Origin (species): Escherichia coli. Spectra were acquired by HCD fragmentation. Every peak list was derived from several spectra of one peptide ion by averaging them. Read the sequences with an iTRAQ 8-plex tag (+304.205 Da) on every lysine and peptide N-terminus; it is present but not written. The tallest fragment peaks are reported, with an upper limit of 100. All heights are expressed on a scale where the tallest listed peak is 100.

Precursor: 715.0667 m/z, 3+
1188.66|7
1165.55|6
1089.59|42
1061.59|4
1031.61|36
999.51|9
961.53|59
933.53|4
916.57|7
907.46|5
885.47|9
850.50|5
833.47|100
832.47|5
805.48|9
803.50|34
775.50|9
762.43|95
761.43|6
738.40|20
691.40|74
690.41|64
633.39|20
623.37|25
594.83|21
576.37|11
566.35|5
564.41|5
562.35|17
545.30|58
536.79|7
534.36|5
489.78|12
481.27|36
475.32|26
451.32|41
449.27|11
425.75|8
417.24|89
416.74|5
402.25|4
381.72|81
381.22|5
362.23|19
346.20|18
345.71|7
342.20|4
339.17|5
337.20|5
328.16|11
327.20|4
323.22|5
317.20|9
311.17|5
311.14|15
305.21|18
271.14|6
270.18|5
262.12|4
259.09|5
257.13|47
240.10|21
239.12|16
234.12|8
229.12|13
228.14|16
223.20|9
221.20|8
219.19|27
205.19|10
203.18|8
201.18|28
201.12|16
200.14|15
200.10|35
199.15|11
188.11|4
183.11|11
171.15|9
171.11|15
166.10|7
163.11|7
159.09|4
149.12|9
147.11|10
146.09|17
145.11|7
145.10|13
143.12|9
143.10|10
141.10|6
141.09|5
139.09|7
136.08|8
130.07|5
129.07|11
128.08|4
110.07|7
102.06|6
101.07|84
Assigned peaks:
451.32 y1
566.35 y2
623.37 y3
738.40 y4
885.47 y5
999.51 y6
362.23 b1
449.27 b2
562.35 b3
633.39 b4
690.41 b5
803.50 b6
916.57 b7
1031.61 b8
534.36 a3
775.50 a6
305.21 whole tag
Leading candidate: GSLAGLLDINFDGDK
Probability: 0.99
Backbone bonds with an ion: 14 of 14